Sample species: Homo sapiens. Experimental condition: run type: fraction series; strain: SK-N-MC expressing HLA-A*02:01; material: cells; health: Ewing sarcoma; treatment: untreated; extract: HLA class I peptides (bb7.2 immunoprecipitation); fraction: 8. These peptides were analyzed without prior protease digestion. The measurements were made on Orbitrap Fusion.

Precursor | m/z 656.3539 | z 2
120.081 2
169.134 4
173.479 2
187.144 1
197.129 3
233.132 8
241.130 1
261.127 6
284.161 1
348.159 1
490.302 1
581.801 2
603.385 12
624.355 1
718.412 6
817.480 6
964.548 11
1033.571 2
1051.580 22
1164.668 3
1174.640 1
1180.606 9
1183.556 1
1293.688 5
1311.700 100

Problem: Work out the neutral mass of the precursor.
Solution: Applying (m/z − 1.00728) × 2 yields 1310.693 Da.

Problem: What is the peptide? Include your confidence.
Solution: M[Oxidation]LSFVDTRTLL
Certainty: 99%

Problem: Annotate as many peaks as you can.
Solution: 603.385 -> y(5) | 718.412 -> y(6) +D | 817.480 -> y(7) +V | 964.548 -> y(8) +F | 1051.580 -> y(9) +S | 1164.668 -> y(10) +L | 261.127 -> b(2) +M[Oxidation]L | 348.159 -> b(3) +S | 1180.606 -> b(10) | 1033.571 -> y(9)-H2O | 197.129 -> b(2)-CH4SO | 284.161 -> b(3)-CH4SO | 581.801 -> b(10)-H2O²⁺ | 233.132 -> a(2) | 624.355 -> precursor-CH4SO²⁺ | 1311.700 -> precursor | 120.081 -> imm. F

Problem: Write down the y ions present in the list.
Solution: y5, y6, y7, y8, y9 and y10.